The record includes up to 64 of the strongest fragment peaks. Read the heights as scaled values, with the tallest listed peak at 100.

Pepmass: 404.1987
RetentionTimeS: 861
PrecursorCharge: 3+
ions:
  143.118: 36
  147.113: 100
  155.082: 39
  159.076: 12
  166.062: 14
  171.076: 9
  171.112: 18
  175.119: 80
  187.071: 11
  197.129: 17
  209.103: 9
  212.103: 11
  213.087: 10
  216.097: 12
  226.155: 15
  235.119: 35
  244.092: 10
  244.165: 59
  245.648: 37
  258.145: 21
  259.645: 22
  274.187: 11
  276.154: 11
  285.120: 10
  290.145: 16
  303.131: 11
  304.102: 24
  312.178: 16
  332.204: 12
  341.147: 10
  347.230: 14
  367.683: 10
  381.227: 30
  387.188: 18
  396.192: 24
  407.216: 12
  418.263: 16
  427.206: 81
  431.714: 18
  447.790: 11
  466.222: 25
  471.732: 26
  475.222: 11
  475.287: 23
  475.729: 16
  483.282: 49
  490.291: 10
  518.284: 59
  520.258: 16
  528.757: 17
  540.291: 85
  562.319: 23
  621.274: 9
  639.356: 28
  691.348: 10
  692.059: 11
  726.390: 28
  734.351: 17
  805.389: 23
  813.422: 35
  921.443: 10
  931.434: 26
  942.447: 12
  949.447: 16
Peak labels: 175.119 is y1 +R, 290.145 is y2 +D, 427.206 is y3 +H, 540.291 is y4 +I, 639.356 is y5 +V, 726.390 is y6 +S, 813.422 is y7 +S, 407.216 is y7 2+, 471.732 is y8 2+ +E, 528.757 is y10 2+ +GG, 155.082 is b2 +GP, 212.103 is b3 +G, 921.443 is b10, 244.092 is GGE internal, 341.147 is PGGE internal
Best hit: GPGGESSVIHDR
How sure: 99%
Modified residues: none
Formula: C49H79N17O19
Calculated monoisotopic mass: 1209.5738 Da
Precursor mass error: +0.4 ppm
Backbone bonds with an ion: 10 of 11
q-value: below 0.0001
Species: Bos taurus
Measured neutral mass: 1209.574 Da
Order taken from the database: G1-P2

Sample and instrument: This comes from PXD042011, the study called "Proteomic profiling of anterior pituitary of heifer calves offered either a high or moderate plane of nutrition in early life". The analysed material came from Bos taurus. The protease used was trypsin. Spectra were recorded on Q Exactive HF using HCD fragmentation.